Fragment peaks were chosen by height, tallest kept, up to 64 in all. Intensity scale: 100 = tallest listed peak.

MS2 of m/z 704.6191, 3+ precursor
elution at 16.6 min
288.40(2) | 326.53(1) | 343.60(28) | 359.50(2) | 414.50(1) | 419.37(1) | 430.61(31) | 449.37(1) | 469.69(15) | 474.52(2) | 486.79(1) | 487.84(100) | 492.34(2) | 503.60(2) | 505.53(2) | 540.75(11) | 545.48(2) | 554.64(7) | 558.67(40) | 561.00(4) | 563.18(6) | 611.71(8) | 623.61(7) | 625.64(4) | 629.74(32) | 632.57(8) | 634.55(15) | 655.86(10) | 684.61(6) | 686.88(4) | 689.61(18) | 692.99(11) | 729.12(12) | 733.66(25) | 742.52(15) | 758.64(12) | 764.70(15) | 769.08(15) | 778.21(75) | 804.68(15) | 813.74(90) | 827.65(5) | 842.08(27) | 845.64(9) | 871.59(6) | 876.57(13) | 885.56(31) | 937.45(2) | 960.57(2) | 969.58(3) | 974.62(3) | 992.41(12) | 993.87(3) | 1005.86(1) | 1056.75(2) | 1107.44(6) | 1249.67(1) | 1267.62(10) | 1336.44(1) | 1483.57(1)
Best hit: [TMT6plex]-SY[Phospho]ESSEDC[Carbamidomethyl]SEAAGSPAR
Estimated probability: 0.35
Alternative assignments: [TMT6plex]-SYES[Phospho]SEDC[Carbamidomethyl]SEAAGSPAR, 0.30; [TMT6plex]-S[Phospho]YESSEDC[Carbamidomethyl]SEAAGSPAR, 0.25; [TMT6plex]-SYESS[Phospho]EDC[Carbamidomethyl]SEAAGSPAR, 0.15
The doubt is over which residue is modified.
Organism: Homo sapiens
Neutral mass: 2110.835 Da
Labelled peaks for the leading candidate:
  813.74 b_12++
  778.21 b_11++
  558.67 y_6+
  629.74 y_7+
  885.56 b_14++
  430.61 y_4+
  343.60 y_3+
  842.08 b_13++
  733.66 b_10-H2O++
  689.61 b_3+
  804.68 b_12-H2O++
  634.55 b_8++
  742.52 b_10++
  469.69 y_5-H2O+
  876.57 b_14-H2O++
  758.64 y_8+ or b_4-H2O+
  540.75 y_6-H2O+
  1267.62 b_8+
  845.64 y_9+ or b_5-H2O+
  611.71 y_7-H2O+
  554.64 b_7++
  827.65 y_9-H2O+
  561.00 y_11++
  974.62 b_6-H2O+
  969.58 b_16++
  960.57 b_16-H2O++
  503.60 y_10++
  1005.86 y_10+

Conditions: The biological source of the sample is Homo sapiens. RIPA lysis, FASP trypsin/LysC digestion, TMT10-plex labelling, TiO2 and Fe-NTA phosphopeptide enrichment, basic pH RP fractionation into 18 super-fractions, nanoLC C18, Orbitrap Fusion Lumos SPS-MS3. Experimental condition: strain: ALL-5 primary acute lymphoblastic leukemia cells; material: cells (G1 phase, elutriated); health: acute lymphoblastic leukemia; medium: Iscove's Modified Dulbecco's Medium with supplements; extract: phosphopeptide enriched (TiO2 and Fe-NTA). Digested with trypsin. The experiment used Orbitrap Fusion Lumos as its mass spectrometer. The fragment scans are low resolution (about ±0.5 m/z).